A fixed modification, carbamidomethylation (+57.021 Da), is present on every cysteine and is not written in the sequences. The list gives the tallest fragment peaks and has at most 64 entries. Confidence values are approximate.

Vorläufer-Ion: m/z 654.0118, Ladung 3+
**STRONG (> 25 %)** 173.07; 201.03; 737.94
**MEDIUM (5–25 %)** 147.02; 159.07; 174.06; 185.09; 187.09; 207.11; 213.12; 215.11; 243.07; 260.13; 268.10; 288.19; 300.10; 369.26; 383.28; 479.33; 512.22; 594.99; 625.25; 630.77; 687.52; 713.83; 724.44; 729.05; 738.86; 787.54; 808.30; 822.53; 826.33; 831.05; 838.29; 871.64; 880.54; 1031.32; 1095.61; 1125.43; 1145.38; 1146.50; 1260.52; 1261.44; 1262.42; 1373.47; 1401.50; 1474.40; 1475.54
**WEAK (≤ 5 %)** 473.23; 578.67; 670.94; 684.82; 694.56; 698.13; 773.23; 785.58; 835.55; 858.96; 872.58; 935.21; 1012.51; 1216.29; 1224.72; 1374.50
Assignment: SIVSVTLDNCFVIHDIK
How sure: 0.99
PTMs: only the fixed ones
Error: +0.0 ppm
Intensity explained: 59%
Cleavages seen: 13 of 16
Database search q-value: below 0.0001
Source protein: Stage V sporulation protein G (HMPREF0389_00589, D6GSN1)
Residues: 12-28
Organism: Filifactor alocis
Neutral mass: 1959.014 Da
Ion assignments: 147.02 y1 +K | 260.13 y2 +I | 512.22 y4 +HD | 625.25 y5 +I | 724.44 y6 +V | 1031.32 y8 +CF | 1145.38 y9 +N | 1260.52 y10 +D | 630.77 y10^2+ | 1373.47 y11 +L | 687.52 y11^2+ | 737.94 y12^2+ +T | 787.54 y13^2+ +V | 831.05 y14^2+ +S | 880.54 y15^2+ +V | 201.03 b2 +SI | 300.10 b3 +V | 243.07 y2-NH3 | 369.26 b4-H2O | 173.07 a2 | 1146.50 y9 13C | 1261.44 y10 13C | 1374.50 y11 13C

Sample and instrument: Taxonomy: Filifactor alocis. The enzyme used for digestion was trypsin. Fragmentation was carried out by HCD, with Orbitrap Fusion as the instrument. Low-resolution MS/MS; allow 0.5 m/z on fragment masses.